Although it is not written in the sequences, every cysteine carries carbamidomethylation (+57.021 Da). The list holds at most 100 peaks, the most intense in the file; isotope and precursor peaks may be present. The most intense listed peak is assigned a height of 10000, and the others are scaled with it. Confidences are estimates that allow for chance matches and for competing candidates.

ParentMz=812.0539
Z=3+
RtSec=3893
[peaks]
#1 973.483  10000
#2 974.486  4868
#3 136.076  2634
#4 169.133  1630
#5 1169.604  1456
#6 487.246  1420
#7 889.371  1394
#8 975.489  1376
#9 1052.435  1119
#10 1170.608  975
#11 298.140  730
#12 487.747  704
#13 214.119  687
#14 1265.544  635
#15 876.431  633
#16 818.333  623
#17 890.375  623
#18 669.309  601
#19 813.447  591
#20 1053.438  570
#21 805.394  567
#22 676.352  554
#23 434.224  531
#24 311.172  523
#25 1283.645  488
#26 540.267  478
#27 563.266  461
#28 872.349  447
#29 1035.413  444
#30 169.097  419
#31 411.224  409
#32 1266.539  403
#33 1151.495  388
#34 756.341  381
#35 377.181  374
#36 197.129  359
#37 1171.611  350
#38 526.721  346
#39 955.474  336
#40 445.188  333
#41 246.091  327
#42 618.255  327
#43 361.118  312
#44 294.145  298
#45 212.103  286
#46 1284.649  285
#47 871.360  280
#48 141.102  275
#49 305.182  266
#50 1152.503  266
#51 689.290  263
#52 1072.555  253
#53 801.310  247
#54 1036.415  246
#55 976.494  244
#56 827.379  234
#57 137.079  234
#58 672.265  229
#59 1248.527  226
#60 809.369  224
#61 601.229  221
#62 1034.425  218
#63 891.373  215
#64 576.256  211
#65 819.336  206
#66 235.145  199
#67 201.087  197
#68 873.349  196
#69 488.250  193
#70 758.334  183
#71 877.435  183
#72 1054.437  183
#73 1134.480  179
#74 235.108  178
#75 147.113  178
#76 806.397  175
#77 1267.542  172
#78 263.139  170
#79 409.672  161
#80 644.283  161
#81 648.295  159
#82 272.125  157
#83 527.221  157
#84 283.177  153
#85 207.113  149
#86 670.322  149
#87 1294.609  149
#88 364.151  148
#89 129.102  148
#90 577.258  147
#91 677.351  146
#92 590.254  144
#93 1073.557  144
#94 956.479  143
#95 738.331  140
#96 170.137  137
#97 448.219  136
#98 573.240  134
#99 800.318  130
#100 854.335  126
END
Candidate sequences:
1. MNDSGLAEAYVNPVPAELEESAK: 99%
PTMs: none | Calculated mass: 2433.1370 Da | Mass error: +1.2 ppm | Intensity explained: 91% | Backbone bonds with an ion: 18 of 22 | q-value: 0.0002 | Observed mass: 2433.140 Da
Peak labels:
* 129.102 = y1-H2O
* 136.076 = immonium Y
* 137.079 = immonium Y 13C
* 141.102 = internal-PA-CO
* 147.113 = y1
* 169.097 = internal-PA
* 169.133 = internal-PV-CO
* 170.137 = internal-PV-CO 13C
* 197.129 = internal-PV
* 201.087 = internal-AE
* 207.113 = internal-AY-CO
* 212.103 = internal-NP
* 214.119 = internal-VN
* 235.108 = internal-AY
* 235.145 = internal-YV-CO
* 246.091 = b2
* 263.139 = internal-YV
* 272.125 = internal-AEA
* 298.140 = internal-PAE
* 305.182 = y3
* 311.172 = internal-VNP
* 361.118 = b3
* 364.151 = internal-EAY
* 377.181 = internal-YVN
* 411.224 = internal-PAEL
* 434.224 = y4
* 448.219 = internal-AYVN
* 487.246 = y9^2
* 487.747 = y9^2 13C
* 488.250 = y9^2 13C2
* 540.267 = internal-PAELE
* 563.266 = y5
* 601.229 = b6-NH3
* 618.255 = b6
* 669.309 = internal-PAELEE
* 672.265 = b7-NH3
* 676.352 = y6
* 677.351 = y6 13C
* 689.290 = b7
* 800.318 = b8-H2O
* 801.310 = b8-NH3
* 805.394 = y7
* 806.397 = y7 13C
* 818.333 = b8
* 819.336 = b8 13C
* 871.360 = b9-H2O
* 872.349 = b9-NH3
* 873.349 = b9-NH3 13C
* 876.431 = y8
* 877.435 = y8 13C
* 889.371 = b9
* 890.375 = b9 13C
* 891.373 = b9 13C2
* 955.474 = y9-H2O
* 956.479 = y9-H2O 13C
* 973.483 = y9
* 974.486 = y9 13C
* 975.489 = y9 13C2
* 976.494 = y9 13C3
* 1034.425 = b10-H2O
* 1035.413 = b10-NH3
* 1036.415 = b10-NH3 13C
* 1052.435 = b10
* 1053.438 = b10 13C
* 1054.437 = b10 13C2
* 1072.555 = y10
* 1073.557 = y10 13C
* 1134.480 = b11-NH3
* 1151.495 = b11
* 1152.503 = b11 13C
* 1169.604 = y11
* 1170.608 = y11 13C
* 1171.611 = y11 13C2
* 1248.527 = b12-NH3
* 1265.544 = b12
* 1266.539 = b12 13C
* 1267.542 = b12 13C2
* 1283.645 = y12
* 1284.649 = y12 13C

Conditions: Proteins were digested with trypsin. Peptides were fragmented with HCD and the spectra were recorded on Orbitrap Exploris 480.